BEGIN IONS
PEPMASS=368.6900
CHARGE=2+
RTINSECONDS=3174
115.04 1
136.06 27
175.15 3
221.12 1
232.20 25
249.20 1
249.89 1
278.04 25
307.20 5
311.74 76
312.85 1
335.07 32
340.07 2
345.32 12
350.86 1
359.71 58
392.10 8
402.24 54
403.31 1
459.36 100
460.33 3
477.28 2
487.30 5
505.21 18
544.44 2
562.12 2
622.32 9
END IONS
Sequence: GGYGGLGR (0.50); or GGYGGIGR (0.50)
I/L variants: identical fragment masses.
Precursor neutral mass: 735.365 Da
Assignments under the best match: {"y5": 459.36, "y6²⁺": 311.74, "prec-H2O²⁺": 359.71, "y4": 402.24, "b4": 335.07, "immonium Y": 136.06, "y2": 232.20, "b3": 278.04, "b6": 505.21, "y3": 345.32, "y6": 622.32, "b5": 392.10, "a4": 307.20, "b6-H2O": 487.30, "y5 iso1": 460.33, "y1": 175.15, "b7-H2O": 544.44, "y7²⁺": 340.07, "b2": 115.04, "y4 iso1": 403.31}

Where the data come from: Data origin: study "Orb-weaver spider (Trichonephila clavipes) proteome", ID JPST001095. The biological source of the sample is Trichonephila clavipes. Sample conditions: material: dragline silk. Digestion of the proteins employed trypsin. The instrument in this experiment was LTQ Orbitrap. MS2 resolution: low (0.5 m/z tolerance).